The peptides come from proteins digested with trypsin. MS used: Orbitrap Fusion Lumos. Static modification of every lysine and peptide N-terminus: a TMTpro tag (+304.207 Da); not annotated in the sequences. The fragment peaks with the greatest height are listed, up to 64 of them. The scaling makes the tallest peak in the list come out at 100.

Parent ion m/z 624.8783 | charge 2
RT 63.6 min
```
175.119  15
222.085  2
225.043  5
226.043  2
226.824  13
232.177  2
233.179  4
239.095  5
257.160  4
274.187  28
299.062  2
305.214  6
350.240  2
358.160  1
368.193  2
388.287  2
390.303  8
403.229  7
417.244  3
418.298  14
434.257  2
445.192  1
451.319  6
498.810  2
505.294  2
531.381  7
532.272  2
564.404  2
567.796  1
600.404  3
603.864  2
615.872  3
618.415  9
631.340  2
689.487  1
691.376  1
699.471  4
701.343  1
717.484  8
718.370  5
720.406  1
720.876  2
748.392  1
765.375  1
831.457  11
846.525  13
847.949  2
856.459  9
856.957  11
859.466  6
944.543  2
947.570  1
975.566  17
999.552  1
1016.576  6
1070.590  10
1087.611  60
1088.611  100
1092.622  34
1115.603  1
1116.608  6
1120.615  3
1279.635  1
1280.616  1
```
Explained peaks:
- 175.119: y1
- 257.160: y2-NH3
- 274.187: y2
- 305.214: tag ion
- 358.160: internal-VEE
- 390.303: a1
- 403.229: y3
- 418.298: b1
- 445.192: internal-SVEE
- 531.381: b2
- 532.272: y4
- 600.404: b3-H2O
- 615.872: prec-H2O²⁺
- 618.415: b3
- 631.340: y5
- 689.487: a4
- 699.471: b4-H2O
- 701.343: y6-NH3
- 717.484: b4
- 718.370: y6
- 831.457: y7
- 846.525: b5
- 947.570: a6
- 975.566: b6
What it could be: {"IISVEEVR": "99%"}
Precursor error: +0.8 ppm; Backbone bonds with an ion: 7 of 7; Specificity: one end was not made by the enzyme; Order not fixed by the main ion series: none